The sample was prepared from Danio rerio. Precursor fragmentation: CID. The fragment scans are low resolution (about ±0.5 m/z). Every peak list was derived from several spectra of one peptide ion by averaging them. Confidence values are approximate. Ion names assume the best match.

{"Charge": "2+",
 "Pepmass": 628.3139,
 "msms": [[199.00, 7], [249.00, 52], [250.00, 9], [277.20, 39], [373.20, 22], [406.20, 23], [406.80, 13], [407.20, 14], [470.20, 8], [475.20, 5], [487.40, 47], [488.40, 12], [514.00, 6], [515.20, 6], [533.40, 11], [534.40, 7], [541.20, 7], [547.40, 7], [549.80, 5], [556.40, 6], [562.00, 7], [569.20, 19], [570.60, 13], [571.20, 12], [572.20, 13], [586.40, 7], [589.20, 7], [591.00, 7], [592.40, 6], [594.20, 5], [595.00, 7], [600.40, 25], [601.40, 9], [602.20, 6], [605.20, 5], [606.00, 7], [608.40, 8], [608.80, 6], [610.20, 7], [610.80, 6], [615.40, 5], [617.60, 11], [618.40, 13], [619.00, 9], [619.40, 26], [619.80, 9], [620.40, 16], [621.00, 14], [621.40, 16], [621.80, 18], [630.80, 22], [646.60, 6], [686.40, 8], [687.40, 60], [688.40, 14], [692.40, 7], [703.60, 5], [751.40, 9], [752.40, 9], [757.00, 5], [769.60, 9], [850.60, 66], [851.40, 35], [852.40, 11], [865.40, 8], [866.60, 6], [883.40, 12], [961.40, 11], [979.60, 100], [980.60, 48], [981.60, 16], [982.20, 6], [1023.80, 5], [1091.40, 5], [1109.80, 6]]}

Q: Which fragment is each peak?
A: 249.00: a2 | 277.20: b2 | 373.20: y3 | 406.20: b3 | 470.20: y4-NH3 | 487.40: y4 | 488.40: y4 isotope | 541.20: a4 | 569.20: b4 | 600.40: y5 | 601.40: y5 isotope | 619.40: precursor-H2O++ | 687.40: y6 | 688.40: y6 isotope | 751.40: b6-H2O | 769.60: b6 | 850.60: y7 | 851.40: y7 isotope | 865.40: b7-H2O | 883.40: b7 | 979.60: y8

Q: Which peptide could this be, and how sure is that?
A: YLEYSINPEK (prob. 99%)

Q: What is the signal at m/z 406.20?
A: The peak at m/z 406.20 is b3: the first 3 residues (YLE), charge 1+.

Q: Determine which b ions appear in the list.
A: b2, b3, b4, b6 and b7.